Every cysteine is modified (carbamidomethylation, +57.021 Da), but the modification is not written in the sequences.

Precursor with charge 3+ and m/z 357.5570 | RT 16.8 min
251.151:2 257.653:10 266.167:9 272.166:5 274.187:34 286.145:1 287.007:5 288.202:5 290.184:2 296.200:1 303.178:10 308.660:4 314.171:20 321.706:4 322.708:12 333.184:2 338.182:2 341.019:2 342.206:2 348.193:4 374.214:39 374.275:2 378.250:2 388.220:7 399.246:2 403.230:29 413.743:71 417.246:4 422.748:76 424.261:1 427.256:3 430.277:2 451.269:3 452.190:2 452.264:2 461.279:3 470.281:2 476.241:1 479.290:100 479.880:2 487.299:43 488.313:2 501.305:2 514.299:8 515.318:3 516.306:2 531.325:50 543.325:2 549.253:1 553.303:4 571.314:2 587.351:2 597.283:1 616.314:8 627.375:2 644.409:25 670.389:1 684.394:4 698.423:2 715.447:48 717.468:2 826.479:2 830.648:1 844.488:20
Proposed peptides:
- IIEAIKEVR	0.99
Mods: none
Formula: C48H87N13O14
Mass error: -0.3 ppm
Explained intensity: 72%
Cleavages seen: 7 of 8
From protein: DNA-binding response regulator, LuxR family (MXAN_4072, Q1D523)
Species: Myxococcus xanthus
Precursor neutral mass: 1069.649 Da
Annotation: 257.653 -> y4-NH3++; 266.167 -> y4++; 274.187 -> y2; 314.171 -> internal IEA; 322.708 -> y5++; 399.246 -> b7++; 403.230 -> y3; 413.743 -> y7-H2O++; 422.748 -> y7++; 427.256 -> b4; 470.281 -> y8-H2O++; 479.290 -> y8++; 514.299 -> y4-NH3; 531.325 -> y4; 644.409 -> y5; 698.423 -> y6-NH3; 715.447 -> y6; 826.479 -> y7-H2O; 844.488 -> y7

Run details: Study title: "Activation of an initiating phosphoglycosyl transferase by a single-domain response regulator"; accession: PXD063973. The sample is from Myxococcus xanthus DK 1622. Recorded for this sample: strain: DK1622 background; material: cells. The digest was prepared with trypsin. MS2 spectra: HCD, acquired on Orbitrap Exploris 480.